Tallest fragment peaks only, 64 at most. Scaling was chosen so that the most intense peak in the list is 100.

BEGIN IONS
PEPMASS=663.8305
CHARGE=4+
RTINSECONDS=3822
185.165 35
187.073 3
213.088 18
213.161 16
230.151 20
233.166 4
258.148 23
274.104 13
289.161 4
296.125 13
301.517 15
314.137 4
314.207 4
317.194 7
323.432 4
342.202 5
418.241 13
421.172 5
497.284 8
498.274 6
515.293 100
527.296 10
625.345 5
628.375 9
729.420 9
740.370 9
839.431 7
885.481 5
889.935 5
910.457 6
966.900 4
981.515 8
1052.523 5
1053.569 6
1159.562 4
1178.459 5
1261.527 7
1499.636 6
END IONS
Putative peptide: LVTGDFLEYLRDEC(cam)PDTLPTAAR
Match probability: 0.90
Mods: carbamidomethylation on C14
Elemental formula: C116H182N30O39S
Error: +1.0 ppm
Cleavages seen: 7 of 22
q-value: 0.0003
Precursor neutral mass: 2651.293 Da
Residues whose order the peaks leave open: L1-V2, G4-D16, A21-R23
Peak identities:
317.19: y3 +AAR
418.24: y4 +T
515.29: y5 +P
258.15: y5 2+
628.38: y6 +L
729.42: y7 +T
213.16: b2 +LV
314.21: b3 +T
497.28: y5-H2O
498.27: y5-NH3
1159.56: b20-H2O 2+
185.17: a2
213.09: PD internal
274.10: TGD internal
296.13: PDT-H2O internal
314.14: PDT internal
421.17: TGDF internal

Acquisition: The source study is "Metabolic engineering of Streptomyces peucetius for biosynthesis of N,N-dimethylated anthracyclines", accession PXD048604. Sample from Streptomyces peucetius subsp. caesius. The digesting enzyme was trypsin. Instrument: Q Exactive HF, HCD.